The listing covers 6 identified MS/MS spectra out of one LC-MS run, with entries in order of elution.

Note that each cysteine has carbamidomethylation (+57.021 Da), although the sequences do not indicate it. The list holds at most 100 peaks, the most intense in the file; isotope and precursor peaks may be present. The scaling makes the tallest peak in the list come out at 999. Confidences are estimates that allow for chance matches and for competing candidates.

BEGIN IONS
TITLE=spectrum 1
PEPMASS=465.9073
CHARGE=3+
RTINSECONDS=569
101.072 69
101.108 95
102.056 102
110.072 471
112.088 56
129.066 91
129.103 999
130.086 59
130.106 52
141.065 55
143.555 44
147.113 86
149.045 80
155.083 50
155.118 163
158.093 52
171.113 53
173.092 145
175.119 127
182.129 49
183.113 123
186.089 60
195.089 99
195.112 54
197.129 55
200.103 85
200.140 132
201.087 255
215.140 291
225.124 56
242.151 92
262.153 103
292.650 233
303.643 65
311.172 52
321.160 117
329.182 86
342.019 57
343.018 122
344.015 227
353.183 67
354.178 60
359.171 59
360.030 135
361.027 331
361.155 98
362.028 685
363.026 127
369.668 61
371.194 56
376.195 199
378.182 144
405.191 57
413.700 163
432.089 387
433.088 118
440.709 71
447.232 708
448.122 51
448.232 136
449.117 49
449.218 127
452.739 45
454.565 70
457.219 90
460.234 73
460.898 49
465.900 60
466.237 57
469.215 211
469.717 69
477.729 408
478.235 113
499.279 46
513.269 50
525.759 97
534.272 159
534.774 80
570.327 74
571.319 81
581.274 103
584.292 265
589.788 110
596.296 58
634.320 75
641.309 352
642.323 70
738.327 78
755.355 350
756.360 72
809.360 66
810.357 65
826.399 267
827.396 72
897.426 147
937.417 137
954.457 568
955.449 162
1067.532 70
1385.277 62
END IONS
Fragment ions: y1 175.119, y2 262.153, y3 376.195, y4 447.232, y5 584.292, y5 2+ 292.650, y6 641.309, y6 2+ 321.160, y7 755.355, y7 2+ 378.182, y8 826.399, y8 2+ 413.700, y9 897.426, y9 2+ 449.218, y10 954.457, y10 2+ 477.729, y11 1067.532, y11 2+ 534.272, b2 200.140, b3 329.182, b6 570.327, y1-NH3 158.093, y3-NH3 359.171, y7-NH3 738.327, y7-NH3 2+ 369.668, y8-NH3 809.360, y8-NH3 2+ 405.191, y9-NH3 2+ 440.709, y10-NH3 937.417, y10-NH3 2+ 469.215, y11-NH3 2+ 525.759, y12-H2O 2+ 589.788, b2-H2O 182.129, b2-NH3 183.113, b3-H2O 311.172, a1 101.108, precursor-NH3 3+ 460.234, GA-CO internal 101.072, GA internal 129.066, IG internal 171.113, AE-CO internal 173.092, AN internal 186.089, GH internal 195.089, GAA internal 200.103, AE internal 201.087, IGA internal 242.151, AEIG internal 371.194, imm. E 102.056, imm. H 110.072, imm. R-NH3 112.088, y4 isotope 448.232, y10-NH3 2+ isotope 469.717, y10 2+ isotope 478.235, y11 2+ isotope 534.774, y7 isotope 756.360, y8-NH3 isotope 810.357, y8 isotope 827.396
Proposed peptide: KAEIGAANGHANSR
ID confidence: 0.99
Molecular formula: C56H94N22O20 | Theoretical neutral mass: 1394.7015 Da

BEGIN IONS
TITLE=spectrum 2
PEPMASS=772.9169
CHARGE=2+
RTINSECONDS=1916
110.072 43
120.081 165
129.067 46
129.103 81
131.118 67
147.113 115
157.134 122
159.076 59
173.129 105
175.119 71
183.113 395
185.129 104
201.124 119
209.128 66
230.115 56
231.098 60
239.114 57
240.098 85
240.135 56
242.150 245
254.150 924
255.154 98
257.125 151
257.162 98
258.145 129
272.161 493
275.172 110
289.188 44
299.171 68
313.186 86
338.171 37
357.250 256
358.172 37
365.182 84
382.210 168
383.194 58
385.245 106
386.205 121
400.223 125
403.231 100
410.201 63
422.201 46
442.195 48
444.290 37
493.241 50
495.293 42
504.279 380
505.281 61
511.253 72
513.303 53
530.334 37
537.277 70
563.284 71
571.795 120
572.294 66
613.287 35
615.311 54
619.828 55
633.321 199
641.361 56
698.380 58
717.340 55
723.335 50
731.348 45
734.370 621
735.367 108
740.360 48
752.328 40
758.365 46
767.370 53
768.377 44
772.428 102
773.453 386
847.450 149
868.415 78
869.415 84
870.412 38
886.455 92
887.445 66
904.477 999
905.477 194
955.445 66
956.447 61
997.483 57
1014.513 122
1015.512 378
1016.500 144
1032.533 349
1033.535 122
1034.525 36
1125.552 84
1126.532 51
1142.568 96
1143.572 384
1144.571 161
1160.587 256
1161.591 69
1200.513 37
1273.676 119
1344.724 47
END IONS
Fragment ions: y1 147.113, y2 275.172, y3 403.231, y4 504.279, y5 633.321, y6 734.370, y7 847.450, y8 904.477, y9 1032.533, y10 1160.587, y11 1273.676, y12 1344.724, b2 201.124, b3 272.161, b4 385.245, b5 513.303, b6 641.361, b7 698.380, y1-H2O 129.103, y2-H2O 257.162, y2-NH3 258.145, y3-NH3 386.205, y5-H2O 615.311, y6-NH3 717.340, y8-H2O 886.455, y8-NH3 887.445, y9-H2O 1014.513, y9-NH3 1015.512, y10-NH3 1143.572, y10-H2O 2+ 571.795, b2-H2O 183.113, b3-H2O 254.150, b5-H2O 495.293, a2 173.129, a4 357.250, AL-CO internal 157.134, SA internal 159.076, AL internal 185.129, TQ internal 230.115, TE internal 231.098, LQ internal 242.150, QQ internal 257.125, QGI internal 299.171, ALQ internal 313.186, TQQ internal 358.172, SALQ internal 400.223, b3-H2O isotope 255.154, y4 isotope 505.281, y10-H2O 2+ isotope 572.294, y8 isotope 905.477, y9 isotope 1033.535, y10-NH3 isotope 1144.571, y10 isotope 1161.591
Proposed peptide: LSALQQGITETQQK
ID confidence: 0.99
Molecular formula: C65H113N19O24 | Theoretical neutral mass: 1543.8206 Da

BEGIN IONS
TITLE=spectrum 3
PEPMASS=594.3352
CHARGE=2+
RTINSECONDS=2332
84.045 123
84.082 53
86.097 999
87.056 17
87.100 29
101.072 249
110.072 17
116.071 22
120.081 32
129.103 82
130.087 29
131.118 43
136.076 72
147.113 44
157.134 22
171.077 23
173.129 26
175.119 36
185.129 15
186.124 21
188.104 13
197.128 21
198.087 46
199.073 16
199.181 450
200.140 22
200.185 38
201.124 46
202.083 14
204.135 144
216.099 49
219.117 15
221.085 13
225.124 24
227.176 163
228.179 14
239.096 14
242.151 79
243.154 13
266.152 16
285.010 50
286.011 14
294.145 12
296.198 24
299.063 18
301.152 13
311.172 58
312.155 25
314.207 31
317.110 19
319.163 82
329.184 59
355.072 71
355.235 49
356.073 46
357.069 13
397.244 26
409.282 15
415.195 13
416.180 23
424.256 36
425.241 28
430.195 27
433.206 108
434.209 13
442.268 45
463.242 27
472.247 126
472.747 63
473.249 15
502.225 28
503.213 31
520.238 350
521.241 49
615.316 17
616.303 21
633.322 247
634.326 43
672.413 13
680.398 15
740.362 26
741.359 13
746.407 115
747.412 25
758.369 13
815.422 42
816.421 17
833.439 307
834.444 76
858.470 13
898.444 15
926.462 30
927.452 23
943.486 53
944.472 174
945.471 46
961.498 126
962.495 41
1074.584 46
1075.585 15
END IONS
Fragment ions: y1 147.113, y2 204.135, y3 319.163, y4 433.206, y5 520.238, y6 633.322, y7 746.407, y8 833.439, y9 961.498, y10 1074.584, b2 227.176, b3 355.235, b4 442.268, y1-H2O 129.103, y1-NH3 130.087, y2-H2O 186.124, y3-H2O 301.152, y4-H2O 415.195, y4-NH3 416.180, y5-H2O 502.225, y5-NH3 503.213, y6-H2O 615.316, y8-H2O 815.422, y9-H2O 943.486, y9-NH3 944.472, y9-H2O 2+ 472.247, b4-H2O 424.256, b4-NH3 425.241, a2 199.181, SL-CO internal 173.129, QS-CO internal 188.104, QS-H2O internal 198.087, SL internal 201.124, SN internal 202.083, QS internal 216.099, LQ internal 242.151, SLL-H2O internal 296.198, LQS-H2O internal 311.172, SLL internal 314.207, SND internal 317.110, LQS internal 329.184, LSND internal 430.195, imm. Q-NH3 84.045, imm. K-NH3 84.082, imm. L/I 86.097, imm. N 87.056, imm. Q 101.072, imm. L/I isotope 87.100, a2 isotope 200.185, b2 isotope 228.179, LQ internal isotope 243.154, y4 isotope 434.209, y9-H2O 2+ isotope 472.747, y9-H2O 2+ 2nd isotope 473.249, y5 isotope 521.241, y6 isotope 634.326, y7 isotope 747.412, y8-H2O isotope 816.421, y8 isotope 834.444, y9-NH3 isotope 945.471, y9 isotope 962.495, y10 isotope 1075.585
Proposed peptide: ILQSLLSNDGK
ID confidence: 0.99
Molecular formula: C51H90N14O18 | Theoretical neutral mass: 1186.6558 Da

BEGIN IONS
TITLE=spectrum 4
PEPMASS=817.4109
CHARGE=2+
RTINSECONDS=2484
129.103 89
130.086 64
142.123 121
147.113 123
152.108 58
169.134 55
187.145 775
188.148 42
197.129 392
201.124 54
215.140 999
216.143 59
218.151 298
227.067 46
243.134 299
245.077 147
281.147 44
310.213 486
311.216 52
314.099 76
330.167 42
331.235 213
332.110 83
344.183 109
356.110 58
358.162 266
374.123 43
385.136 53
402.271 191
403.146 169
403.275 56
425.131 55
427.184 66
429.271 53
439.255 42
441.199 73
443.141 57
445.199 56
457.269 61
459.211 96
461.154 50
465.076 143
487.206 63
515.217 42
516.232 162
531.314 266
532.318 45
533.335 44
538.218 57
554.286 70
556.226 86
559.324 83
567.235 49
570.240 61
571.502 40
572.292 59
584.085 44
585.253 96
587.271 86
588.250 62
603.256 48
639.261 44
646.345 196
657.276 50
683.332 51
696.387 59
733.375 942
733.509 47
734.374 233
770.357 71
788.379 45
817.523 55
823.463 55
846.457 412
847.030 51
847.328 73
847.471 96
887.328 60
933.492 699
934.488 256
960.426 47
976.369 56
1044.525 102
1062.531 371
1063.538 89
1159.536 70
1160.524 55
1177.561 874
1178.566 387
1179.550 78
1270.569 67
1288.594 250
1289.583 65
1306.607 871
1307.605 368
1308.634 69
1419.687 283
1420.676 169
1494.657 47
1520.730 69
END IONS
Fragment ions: y1 147.113, y2 218.151, y3 331.235, y4 402.271, y5 531.314, y6 646.345, y7 733.375, y8 846.457, y9 933.492, y10 1062.531, y11 1177.561, y12 1306.607, y13 1419.687, y14 1520.730, b2 215.140, b4 457.269, b5 572.292, b7 788.379, y1-H2O 129.103, y1-NH3 130.086, y2-NH3 201.124, y10-H2O 1044.525, y11-NH3 1160.524, y12-H2O 1288.594, b2-H2O 197.129, b3-H2O 310.213, b4-H2O 439.255, b5-H2O 554.286, b6-H2O 683.332, b7-H2O 770.357, a2 187.145, a4 429.271, ED-H2O internal 227.067, IE internal 243.134, ED internal 245.077, DES-H2O internal 314.099, ESI internal 330.167, DES internal 332.110, TIE internal 344.183, EDE-H2O internal 356.110, IED internal 358.162, EDE internal 374.123, SDEA internal 403.146, TIED internal 459.211, EDES internal 461.154, IEDE internal 487.206, a2 isotope 188.148, b2 isotope 216.143, b3-H2O isotope 311.216, y4 isotope 403.275, y5 isotope 532.318, y7 isotope 734.374, y9 isotope 934.488, y10 isotope 1063.538, y11 isotope 1178.566, y12 isotope 1307.605
Proposed peptide: LTIEDESISDEALAK
ID confidence: 0.99
Molecular formula: C69H116N16O29 | Theoretical neutral mass: 1632.8094 Da

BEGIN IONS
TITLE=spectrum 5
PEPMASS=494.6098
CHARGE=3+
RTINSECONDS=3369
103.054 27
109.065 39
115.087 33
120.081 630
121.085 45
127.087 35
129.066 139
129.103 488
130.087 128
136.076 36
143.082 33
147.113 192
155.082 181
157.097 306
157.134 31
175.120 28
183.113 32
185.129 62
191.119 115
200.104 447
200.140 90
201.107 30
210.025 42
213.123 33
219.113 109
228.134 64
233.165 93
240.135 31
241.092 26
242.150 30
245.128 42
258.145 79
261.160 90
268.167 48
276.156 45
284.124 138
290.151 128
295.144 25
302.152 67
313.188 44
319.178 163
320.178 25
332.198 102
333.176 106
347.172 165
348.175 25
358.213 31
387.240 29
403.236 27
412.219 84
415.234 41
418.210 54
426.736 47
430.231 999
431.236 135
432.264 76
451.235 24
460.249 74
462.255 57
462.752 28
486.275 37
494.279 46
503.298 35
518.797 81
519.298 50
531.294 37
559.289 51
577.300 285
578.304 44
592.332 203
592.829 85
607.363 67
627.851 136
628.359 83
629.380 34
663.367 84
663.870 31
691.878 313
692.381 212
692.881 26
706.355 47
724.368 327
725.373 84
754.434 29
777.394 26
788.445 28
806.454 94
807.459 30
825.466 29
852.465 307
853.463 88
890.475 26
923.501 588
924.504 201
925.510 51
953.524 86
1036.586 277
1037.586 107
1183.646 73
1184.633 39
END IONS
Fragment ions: y1 147.113, y2 276.156, y3 333.176, y4 430.231, y5 577.300, y6 724.368, y7 852.465, y7 2+ 426.736, y8 923.501, y8 2+ 462.255, y9 1036.586, y9 2+ 518.797, y10 1183.646, y10 2+ 592.332, y11 2+ 627.851, y12 2+ 663.367, y13 2+ 691.878, b2 157.097, b3 228.134, y1-NH3 130.087, y2-H2O 258.145, y4-H2O 412.219, y5-H2O 559.289, y6-H2O 706.355, a2 129.103, a3 200.140, AA-CO internal 115.087, PG-CO internal 127.087, GA internal 129.066, AA internal 143.082, PG internal 155.082, LA-CO internal 157.134, LA internal 185.129, AF-CO internal 191.119, GAA internal 200.104, AF internal 219.113, FL-CO internal 233.165, FP internal 245.128, FL internal 261.160, PGE internal 284.124, AAF internal 290.151, FF internal 295.144, FPG internal 302.152, AFL internal 332.198, GAAF internal 347.172, AAFL internal 403.236, AKFF internal 494.279, imm. F 120.081, imm. F isotope 121.085, GAA internal isotope 201.107, GAAF internal isotope 348.175, y4 isotope 431.236, y8 2+ isotope 462.752, y9 2+ isotope 519.298, y5 isotope 578.304, y10 2+ isotope 592.829, y12 2+ isotope 663.870, y13 2+ isotope 692.381, y13 2+ 2nd isotope 692.881, y6 isotope 725.373, y7 isotope 853.463, y8 isotope 924.504, y8 2nd isotope 925.510, y9 isotope 1037.586
Proposed peptide: VGAAFLAKFFPGEK
ID confidence: 0.99
Molecular formula: C73H108N16O17 | Theoretical neutral mass: 1480.8078 Da

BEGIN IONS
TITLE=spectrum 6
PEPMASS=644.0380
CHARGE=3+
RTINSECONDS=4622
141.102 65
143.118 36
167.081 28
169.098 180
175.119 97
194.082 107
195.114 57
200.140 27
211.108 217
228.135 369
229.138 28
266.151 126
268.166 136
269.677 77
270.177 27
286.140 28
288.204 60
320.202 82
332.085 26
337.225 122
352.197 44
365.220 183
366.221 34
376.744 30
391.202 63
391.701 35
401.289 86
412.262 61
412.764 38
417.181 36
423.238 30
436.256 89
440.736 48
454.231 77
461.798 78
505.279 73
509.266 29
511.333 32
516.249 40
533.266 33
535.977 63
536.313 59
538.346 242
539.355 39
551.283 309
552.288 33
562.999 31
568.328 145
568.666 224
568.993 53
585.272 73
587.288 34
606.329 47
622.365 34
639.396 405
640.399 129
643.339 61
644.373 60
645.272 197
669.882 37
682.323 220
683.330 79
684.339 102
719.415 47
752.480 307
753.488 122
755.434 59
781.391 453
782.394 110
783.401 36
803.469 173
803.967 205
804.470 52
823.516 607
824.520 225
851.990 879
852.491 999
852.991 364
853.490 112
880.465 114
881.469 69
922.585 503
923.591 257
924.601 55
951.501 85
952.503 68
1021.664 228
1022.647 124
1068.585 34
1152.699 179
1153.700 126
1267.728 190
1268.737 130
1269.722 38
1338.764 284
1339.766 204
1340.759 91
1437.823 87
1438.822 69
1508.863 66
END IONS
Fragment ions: y1 175.119, y2 288.204, y3 401.289, y4 538.346, y4 2+ 269.677, y5 639.396, y5 2+ 320.202, y6 752.480, y6 2+ 376.744, y7 823.516, y7 2+ 412.262, y8 922.585, y8 2+ 461.798, y9 1021.664, y9 2+ 511.333, y10 1152.699, y11 1267.728, y12 1338.764, y12 2+ 669.882, y13 1437.823, y13 2+ 719.415, y14 1508.863, y15 2+ 803.469, y15 3+ 535.977, y16 2+ 851.990, y16 3+ 568.328, b2 228.135, y5-NH3 622.365, b2-NH3 211.108, a2 200.140, PA-CO internal 141.102, PA internal 169.098, PP internal 195.114, PPA internal 266.151, PAV internal 268.166, VAD internal 286.140, LTH internal 352.197, PPAV internal 365.220, VADM internal 417.181, ALTH internal 423.238, PPAVA internal 436.256, PAVAD internal 454.231, PPAVAD internal 551.283, PAVADM internal 585.272, b2 isotope 229.138, y4 2+ isotope 270.177, PPAV internal isotope 366.221, y7 2+ isotope 412.764, y15 3+ isotope 536.313, PPAVAD internal isotope 552.288, y16 3+ isotope 568.666, y5 isotope 640.399, y6 isotope 753.488, y15 2+ isotope 803.967, y15 2+ 2nd isotope 804.470, y7 isotope 824.520, y16 2+ isotope 852.491, y16 2+ 2nd isotope 852.991, y16 2+ 3rd isotope 853.490, y8 isotope 923.591, y8 2nd isotope 924.601, y10 isotope 1153.700, y11 isotope 1268.737, y12 isotope 1339.766, y12 2nd isotope 1340.759, y13 isotope 1438.822
Proposed peptide: VQPPAVADMVVALTHIIR
ID confidence: 0.99
Molecular formula: C87H148N24O23S | Theoretical neutral mass: 1929.0870 Da

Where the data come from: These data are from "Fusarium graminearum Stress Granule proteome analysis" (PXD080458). The biological material was derived from Fusarium graminearum. Recorded for this sample: extract: stress granule-enriched fraction. Enzyme used for proteolysis: trypsin. The experiment used Q Exactive as its mass spectrometer.